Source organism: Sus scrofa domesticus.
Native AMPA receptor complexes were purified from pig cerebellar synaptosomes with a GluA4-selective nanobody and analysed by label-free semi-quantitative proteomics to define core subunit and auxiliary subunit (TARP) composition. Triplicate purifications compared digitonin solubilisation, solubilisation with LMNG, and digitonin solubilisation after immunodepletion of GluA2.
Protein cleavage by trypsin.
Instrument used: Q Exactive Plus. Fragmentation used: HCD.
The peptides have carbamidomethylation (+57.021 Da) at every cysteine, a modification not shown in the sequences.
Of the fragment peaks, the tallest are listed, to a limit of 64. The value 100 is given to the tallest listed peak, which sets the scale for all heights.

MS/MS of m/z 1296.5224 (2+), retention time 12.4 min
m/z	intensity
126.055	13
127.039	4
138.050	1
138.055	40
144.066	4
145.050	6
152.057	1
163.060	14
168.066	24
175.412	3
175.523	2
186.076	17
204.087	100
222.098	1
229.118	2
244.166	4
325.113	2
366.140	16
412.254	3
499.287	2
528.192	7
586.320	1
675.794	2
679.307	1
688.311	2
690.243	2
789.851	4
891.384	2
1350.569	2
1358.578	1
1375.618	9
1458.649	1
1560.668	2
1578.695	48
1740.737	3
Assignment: VETGEN[Glycan:HexNAc2Hex5]CSSPAPK
Probability correct: 0.90
Other possibilities: none
Calculated mass: 2591.0314 Da; Precursor mass error: -0.4 ppm; Observed mass: 2591.030 Da
Annotation: 138.055 ox HexNAc fragment, 144.066 ox HexNAc fragment, 168.066 ox HexNAc-2H2O, 186.076 ox HexNAc-H2O, 204.087 ox HexNAc, 229.118 b2, 244.166 y2, 366.140 ox HexHexNAc, 412.254 y4, 499.287 y5, 528.192 ox Hex2HexNAc, 586.320 y6, 688.311 Y0++, 789.851 Y1++, 891.384 Y2++, 1375.618 Y0, 1578.695 Y1